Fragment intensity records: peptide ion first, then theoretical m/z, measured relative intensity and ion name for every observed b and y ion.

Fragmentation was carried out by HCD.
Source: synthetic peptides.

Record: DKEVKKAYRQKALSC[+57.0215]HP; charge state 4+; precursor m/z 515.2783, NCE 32
116.071 1.000 = y1
244.129 0.133 = b2
364.719 0.133 = b6(2+)
373.172 0.200 = b3
458.933 0.067 = b11(3+)
472.240 0.133 = b4
482.612 0.133 = b12(3+)
486.926 0.133 = y12(3+)
500.192 0.167 = y4
520.307 0.100 = b13(3+)
529.624 0.133 = y13(3+)
562.647 0.200 = y14(3+)
600.335 0.200 = b5
602.661 0.100 = b15(3+)
605.661 0.467 = y15(3+)
630.319 0.133 = y10(2+)
648.360 0.533 = y16(3+)
665.838 0.367 = y11(2+)
684.313 0.067 = y6
687.896 0.100 = b11(2+)
723.415 0.067 = b12(2+)
729.885 0.167 = y12(2+)
793.933 0.033 = y13(2+)

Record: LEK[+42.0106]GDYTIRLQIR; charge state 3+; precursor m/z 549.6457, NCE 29
175.119 0.020 = y1
243.134 0.090 = b2
413.239 0.050 = b3
450.293 0.020 = y7(2+)
531.825 0.150 = y8(2+)
589.338 0.040 = y9(2+)
617.849 0.620 = y10(2+)
702.902 1.000 = y11(2+)
767.423 0.420 = y12(2+)

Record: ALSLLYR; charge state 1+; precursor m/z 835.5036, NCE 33
175.119 1.000 = y1
185.128 0.120 = b2
272.160 0.470 = b3
338.182 0.150 = y2
385.245 0.430 = b4
451.266 0.120 = y3
498.329 0.210 = b5
564.350 0.080 = y4

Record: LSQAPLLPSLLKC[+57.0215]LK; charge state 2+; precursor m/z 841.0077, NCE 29
147.113 0.030 = y1
201.123 0.030 = b2
329.182 0.270 = b3
400.219 0.360 = b4
420.228 0.060 = y3
479.791 0.020 = y8(2+)
497.272 0.040 = b5
536.333 0.030 = y9(2+)
548.323 0.070 = y4
610.356 0.100 = b6
641.402 0.530 = y11(2+)
661.407 0.030 = y5
676.920 0.140 = y12(2+)
723.440 0.150 = b7
740.950 0.070 = y13(2+)
784.466 0.100 = y14(2+)
861.523 0.030 = y7
958.575 0.930 = y8
1071.659 0.160 = y9
1184.744 0.060 = y10
1281.796 1.000 = y11
1352.833 0.140 = y12

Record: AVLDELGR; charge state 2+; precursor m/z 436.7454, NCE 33
171.113 0.320 = b2
175.119 0.070 = y1
232.140 0.060 = y2
345.224 0.170 = y3
351.693 0.010 = y6(2+)
474.267 0.400 = y4
589.294 0.610 = y5
702.378 1.000 = y6
801.446 0.020 = y7

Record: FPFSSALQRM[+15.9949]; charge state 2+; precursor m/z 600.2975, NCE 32
166.053 0.070 = y1
245.128 0.660 = b2
322.154 0.060 = y2
392.197 0.110 = b3
450.213 0.140 = y3
478.237 0.030 = y8(2+)
479.229 0.060 = b4
526.763 0.690 = y9(2+)
563.297 0.190 = y4
566.261 0.010 = b5
634.334 0.200 = y5
637.298 0.030 = b6
721.366 0.400 = y6
808.398 1.000 = y7
955.467 0.870 = y8
1052.519 0.130 = y9

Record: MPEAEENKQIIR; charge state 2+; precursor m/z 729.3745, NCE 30
175.119 0.010 = y1
229.101 0.070 = b2
358.143 0.170 = b3
429.180 0.050 = b4
515.288 0.010 = y8(2+)
550.807 0.060 = y9(2+)
558.223 0.040 = b5
615.328 0.100 = y10(2+)
657.441 0.040 = y5
663.854 1.000 = y11(2+)
687.265 0.030 = b6
771.484 0.110 = y6
900.526 0.160 = y7
1029.569 0.170 = y8
1100.606 0.240 = y9
1229.648 0.180 = y10
1326.701 0.090 = y11

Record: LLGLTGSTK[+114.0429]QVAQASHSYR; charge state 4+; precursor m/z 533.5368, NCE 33
175.119 0.160 = y1
227.175 0.450 = b2
281.640 0.080 = y4(2+)
284.197 0.300 = b3
325.156 0.180 = y5(2+)
360.675 0.140 = y6(2+)
424.704 0.140 = y7(2+)
425.214 0.380 = y3
460.223 0.320 = y8(2+)
497.255 0.170 = y12(3+)
509.757 0.170 = y9(2+)
526.266 0.120 = y13(3+)
545.273 0.100 = y14(3+)
562.273 0.420 = y4
573.786 0.180 = y10(2+)
578.955 0.420 = y15(3+)
616.650 0.090 = y16(3+)
635.657 0.130 = y17(3+)
649.305 0.640 = y5
694.855 0.400 = y11(2+)
720.342 0.760 = y6
745.379 0.180 = y12(2+)
788.895 0.300 = y13(2+)
817.406 0.650 = y14(2+)
848.401 0.630 = y7
867.930 0.740 = y15(2+)
919.438 1.000 = y8
1018.506 0.330 = y9
1146.565 0.230 = y10

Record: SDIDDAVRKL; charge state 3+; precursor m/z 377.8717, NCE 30
132.102 0.050 = y1
203.066 0.330 = b2
258.187 0.020 = y4(2+)
260.197 0.050 = y2
293.705 0.180 = y5(2+)
351.219 0.210 = y6(2+)
408.732 0.480 = y7(2+)
416.298 0.190 = y3
465.274 0.190 = y8(2+)
515.366 0.270 = y4
522.788 0.070 = y9(2+)
586.404 0.450 = y5
701.430 0.540 = y6
816.457 1.000 = y7

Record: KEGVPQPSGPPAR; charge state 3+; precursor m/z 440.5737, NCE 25
175.119 0.020 = y1
220.634 0.100 = y4(2+)
249.145 0.040 = y5(2+)
256.147 0.070 = b5(2+)
258.145 0.050 = b2
320.177 0.150 = b6(2+)
341.188 0.810 = y7(2+)
343.209 0.090 = y3
368.703 0.020 = b7(2+)
412.219 0.060 = b8(2+)
414.235 0.630 = b4
440.262 0.720 = y4
440.730 0.090 = b9(2+)
453.743 0.040 = y9(2+)
497.283 0.420 = y5
511.287 0.200 = b5
584.315 0.290 = y6
596.309 0.020 = y12(2+)
639.346 0.540 = b6
681.368 1.000 = y7
823.431 0.020 = b8
880.452 0.020 = b9

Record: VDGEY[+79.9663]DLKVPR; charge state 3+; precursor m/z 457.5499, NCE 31
175.119 0.140 = y1
215.103 0.170 = b2
250.171 0.040 = y4(2+)
272.172 0.950 = y2
306.713 0.130 = y5(2+)
364.227 0.020 = y6(2+)
371.240 0.630 = y3
485.742 0.330 = y7(2+)
499.335 0.400 = y4
550.263 0.120 = y8(2+)
578.774 1.000 = y9(2+)
612.419 0.260 = y5
636.287 0.860 = y10(2+)
727.446 0.230 = y6
759.223 0.020 = b6
970.476 0.170 = y7
1000.402 0.080 = b8
1099.518 0.020 = y8

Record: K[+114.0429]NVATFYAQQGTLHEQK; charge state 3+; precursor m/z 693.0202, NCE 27
147.113 0.180 = y1
275.171 0.150 = y2
357.188 0.150 = b2
404.214 0.200 = y3
456.257 0.390 = b3
505.259 0.160 = b8(2+)
527.294 0.140 = b4
534.775 0.140 = y9(2+)
541.273 0.260 = y4
570.294 0.260 = y10(2+)
628.341 0.210 = b5
633.317 0.100 = b10(2+)
654.357 0.170 = y5
725.360 0.130 = y12(2+)
755.405 0.190 = y6
775.410 0.690 = b6
775.884 0.260 = y13(2+)
811.402 0.480 = y14(2+)
812.426 1.000 = y7
860.936 0.550 = y15(2+)
917.958 0.250 = y16(2+)
938.473 0.400 = b7
940.485 0.480 = y8
1009.510 0.320 = b8
1068.543 0.210 = y9
1137.569 0.160 = b9
1139.580 0.250 = y10